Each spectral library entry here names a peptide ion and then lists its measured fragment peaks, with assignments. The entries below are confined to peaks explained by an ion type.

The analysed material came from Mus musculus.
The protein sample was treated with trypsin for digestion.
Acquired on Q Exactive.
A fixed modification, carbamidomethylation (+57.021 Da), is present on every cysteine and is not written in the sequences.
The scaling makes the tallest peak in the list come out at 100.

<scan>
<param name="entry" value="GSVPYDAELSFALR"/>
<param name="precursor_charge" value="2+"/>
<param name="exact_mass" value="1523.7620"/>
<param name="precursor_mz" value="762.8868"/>
<mz_array>120.081 136.075 175.118 197.128 201.123 226.118 233.128 261.122 288.202 359.239 376.149 447.186 506.309 576.228 593.339 632.317 706.422 835.464 906.502 1003.519 1021.529 1184.592 1281.644</mz_array>
<intensity_array>7 9 13 2 3 9 31 7 2 2 23 6 5 6 20 2 27 24 42 2 81 54 100</intensity_array>
<annotation>"imm F" "imm Y" "y1" "internal VP" "internal LS" "b3-H2O" "internal PY-CO" "internal PY" "y2" "y3" "internal PYD" "internal PYDA" "y4" "internal PYDAE" "y5" "y11-H2O++" "y6" "y7" "y8" "y9-H2O" "y9" "y10" "y11"</annotation>
</scan>
How sure: high

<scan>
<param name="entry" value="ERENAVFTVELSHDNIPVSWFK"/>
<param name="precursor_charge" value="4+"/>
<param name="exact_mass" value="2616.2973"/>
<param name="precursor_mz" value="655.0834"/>
<mz_array>110.071 120.081 130.086 147.113 159.092 169.133 197.129 274.119 284.160 294.181 480.268 529.236 567.302 572.278 582.257 600.273 666.359 671.347 681.326 699.341 763.413 818.415 846.406 929.444 947.451 990.529 1000.516 1009.532 1105.564 1175.561 1242.618 1329.635 1442.727 1554.778 1571.780 1627.774 1670.852 1713.824 1723.786 1741.815 1771.910 1918.975</mz_array>
<intensity_array>9 52 6 15 12 8 6 7 14 17 9 17 18 32 6 85 9 23 5 54 100 5 19 22 16 6 5 24 11 6 10 20 6 9 16 29 13 16 9 64 14 16</intensity_array>
<annotation>"imm H" "imm F" "y1-NH3" "y1" "imm W" "internal PV-CO" "internal PV" "internal SW" "internal PVS" "y2" "y3" "b4" "y4" "a5" "b5-H2O" "b5" "y5" "a6" "b6-H2O" "b6" "y6" "a7" "b7" "b8-H2O" "b8" "y8" "y17-H2O++" "y17++" "y9" "b10" "y10" "y11" "y12" "y13-NH3" "y13" "b14" "y14" "a15" "b15-H2O" "b15" "y15" "y16"</annotation>
</scan>
How sure: high

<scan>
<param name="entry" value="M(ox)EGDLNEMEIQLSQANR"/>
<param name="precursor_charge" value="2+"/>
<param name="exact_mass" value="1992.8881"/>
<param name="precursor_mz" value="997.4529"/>
<mz_array>175.119 244.092 249.090 259.074 277.085 289.161 334.106 357.175 360.197 385.134 431.123 449.132 488.258 534.222 562.216 575.289 659.237 676.259 688.371 741.301 788.277 798.422 799.409 805.299 816.429 929.513 1040.541 1058.560 1189.595 1300.619 1301.607 1318.633 1415.645 1432.685 1660.796</mz_array>
<intensity_array>27 5 14 9 27 11 9 7 16 8 6 48 20 9 9 75 5 8 58 6 18 6 15 6 100 79 8 93 86 9 9 61 18 82 6</intensity_array>
<annotation>"y1" "internal NE" "a2" "b2-H2O" "b2" "y2" "b3" "internal LNE" "y3" "b4-CH4SO" "b4-H2O" "b4" "y4" "a5" "b5" "y5" "b6-NH3" "b6" "y6" "b7-CH4SO" "b7-NH3" "y7-H2O" "y7-NH3" "b7" "y7" "y8" "y9-H2O" "y9" "y10" "y11-H2O" "y11-NH3" "y11" "y12-NH3" "y12" "y14"</annotation>
</scan>
How sure: high

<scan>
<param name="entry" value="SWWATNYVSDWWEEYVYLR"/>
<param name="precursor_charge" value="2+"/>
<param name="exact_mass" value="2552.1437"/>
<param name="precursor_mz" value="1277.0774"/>
<mz_array>136.075 159.091 175.118 246.122 258.123 274.118 288.201 341.159 359.169 373.165 379.163 451.265 460.196 531.229 550.334 713.392 971.472 1157.550 1343.633 1458.639 1545.702</mz_array>
<intensity_array>17 100 34 28 16 68 19 10 12 9 9 48 53 13 29 33 59 59 88 20 89</intensity_array>
<annotation>"imm Y" "imm W" "y1" "a2" "internal WA" "b2" "y2" "internal WAT-H2O" "internal WAT" "internal WW" "internal TNY" "y3" "b3" "b4" "y4" "y5" "y7" "y8" "y9" "y10" "y11"</annotation>
</scan>
How sure: high

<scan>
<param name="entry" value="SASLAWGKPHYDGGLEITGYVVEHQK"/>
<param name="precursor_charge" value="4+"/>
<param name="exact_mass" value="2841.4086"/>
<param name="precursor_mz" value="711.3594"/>
<mz_array>102.055 110.071 129.102 131.081 136.075 159.076 159.091 173.128 201.123 228.097 235.118 246.108 247.143 258.144 266.124 272.159 275.170 341.181 412.227 430.228 541.272 640.340 657.320 739.409 902.471 959.491 1060.540 1173.622 1427.667 1540.747 1651.781 1669.792 1782.877 1865.896 1922.940 1940.944 2041.980</mz_array>
<intensity_array>9 12 14 28 53 22 13 16 12 20 6 23 9 7 9 7 9 18 38 11 25 56 7 38 29 70 64 9 37 33 10 100 11 7 7 13 13</intensity_array>
<annotation>"imm E" "imm H" "y1-H2O" "a2" "imm Y" "b2" "imm W" "internal SL-CO" "internal SL" "b3-H2O" "internal PH" "b3" "y6+++" "y2-NH3" "internal HQ" "internal ASL" "y2" "b4-H2O" "y3" "b5" "y4" "y5" "b12++" "y6" "y7" "y8" "y9" "y10" "b14" "b15" "b16-H2O" "b16" "b17" "b18-H2O" "b19-H2O" "b19" "y18"</annotation>
</scan>
How sure: high